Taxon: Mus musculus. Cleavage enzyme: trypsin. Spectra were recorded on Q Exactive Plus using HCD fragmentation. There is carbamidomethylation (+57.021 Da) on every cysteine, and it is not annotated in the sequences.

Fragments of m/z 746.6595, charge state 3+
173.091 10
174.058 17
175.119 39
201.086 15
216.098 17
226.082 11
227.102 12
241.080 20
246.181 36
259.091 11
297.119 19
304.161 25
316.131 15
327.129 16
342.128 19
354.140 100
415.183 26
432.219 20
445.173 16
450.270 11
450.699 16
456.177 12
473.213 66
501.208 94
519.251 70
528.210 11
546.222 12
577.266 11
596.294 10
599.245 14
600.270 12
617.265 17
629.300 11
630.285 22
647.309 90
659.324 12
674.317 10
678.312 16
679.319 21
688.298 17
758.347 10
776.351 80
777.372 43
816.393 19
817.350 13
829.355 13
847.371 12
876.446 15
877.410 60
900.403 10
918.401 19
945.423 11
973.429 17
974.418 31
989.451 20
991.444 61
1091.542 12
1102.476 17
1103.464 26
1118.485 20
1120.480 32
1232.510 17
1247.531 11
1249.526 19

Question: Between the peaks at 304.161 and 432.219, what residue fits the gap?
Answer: The distance between the peaks is 128.058, which fits the residue mass of glutamine (Q), 128.059.

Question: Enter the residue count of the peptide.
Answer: It has 19 residues.

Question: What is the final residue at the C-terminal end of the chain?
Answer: Arginine, i.e. R.

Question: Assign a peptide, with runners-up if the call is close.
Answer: (ac)-MKPAM(ox)ETAAEENTEQSQER (highly likely, 95%); (ac)-M(ox)KPAMETAAEENTEQSQER (less likely, 5%)

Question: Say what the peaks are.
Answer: internal-TA (173.091), b1 (174.058), y1 (175.119), internal-AE (201.086), internal-NT (216.098), internal-EE-H2O (241.080), internal-EE (259.091), y2 (304.161), internal-PAM(ox) (316.131), b7-H2O++ (415.183), y3 (432.219), internal-PAM(ox)E (445.173), b8-H2O++ (450.699), y4 (519.251), internal-PAM(ox)ET (546.222), y5-H2O (629.300), y5-NH3 (630.285), y5 (647.309), y6-H2O (758.347), y6 (776.351), b7-H2O (829.355), b7 (847.371), y7 (877.410), b8-H2O (900.403), b8 (918.401), y8-H2O (973.429), y8-NH3 (974.418), b9 (989.451), y8 (991.444), y9-H2O (1102.476), y9-NH3 (1103.464), b10 (1118.485), y9 (1120.480), y10-NH3 (1232.510), b11 (1247.531), y10 (1249.526)

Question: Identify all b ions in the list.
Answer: b1, b7, b8, b9, b10 and b11.

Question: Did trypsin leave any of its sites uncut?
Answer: No missed sites.

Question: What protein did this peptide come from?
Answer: Neuronal membrane glycoprotein M6-b (Gpm6b, P35803), residues 1 to 19.